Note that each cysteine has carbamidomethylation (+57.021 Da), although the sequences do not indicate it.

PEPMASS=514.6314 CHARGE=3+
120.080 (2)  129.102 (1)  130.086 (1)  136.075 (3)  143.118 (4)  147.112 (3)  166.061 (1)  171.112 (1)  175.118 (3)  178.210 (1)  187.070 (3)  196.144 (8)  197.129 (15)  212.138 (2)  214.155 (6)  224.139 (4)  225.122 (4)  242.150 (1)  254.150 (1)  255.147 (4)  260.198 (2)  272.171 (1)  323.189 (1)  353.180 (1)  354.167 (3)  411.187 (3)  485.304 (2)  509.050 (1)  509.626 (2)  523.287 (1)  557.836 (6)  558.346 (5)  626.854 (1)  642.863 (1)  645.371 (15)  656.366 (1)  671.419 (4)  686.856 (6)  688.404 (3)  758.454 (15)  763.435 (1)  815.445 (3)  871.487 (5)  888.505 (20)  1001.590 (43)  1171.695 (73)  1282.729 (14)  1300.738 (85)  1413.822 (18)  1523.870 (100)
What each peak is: [(175.12, "y1 +R"), (272.17, "y2 +P"), (645.37, "y5 +PIY"), (323.19, "y5(2+)"), (888.51, "y7 +SR"), (1001.59, "y8 +L"), (557.84, "y9(2+) +L"), (1171.70, "y10 +G"), (1300.74, "y11 +E"), (1413.82, "y12 +L"), (242.15, "b2 +QL"), (255.15, "y2-17"), (871.49, "y7-17"), (1282.73, "y11-18"), (224.14, "b2-18"), (225.12, "b2-17"), (353.18, "b3-18"), (354.17, "b3-17"), (411.19, "b4-17"), (523.29, "b5-18"), (626.85, "b11-18(2+)"), (214.16, "a2"), (143.12, "internal GL-28"), (171.11, "internal GL"), (187.07, "internal EG"), (136.08, "immonium Y")]
Match: QLEGLLSRPIYPR
Confidence: 99%
Close rivals: -
Modified residues: none; Chemical formula: C70H116N20O19; Intensity explained: 64%; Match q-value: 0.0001; Neutral mass: 1540.872 Da

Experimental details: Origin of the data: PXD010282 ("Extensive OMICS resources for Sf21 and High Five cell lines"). Species in the dataset: Spodoptera frugiperda and Trichoplusia ni. The sample: strain: High Five; material: cells; extract: tryptic peptides, high pH reversed-phase prefractionated; method: MaxQuant Andromeda peak list, HCD FTMS. The proteins had been digested by trypsin. Note that fragments of known charge are reported as if singly charged.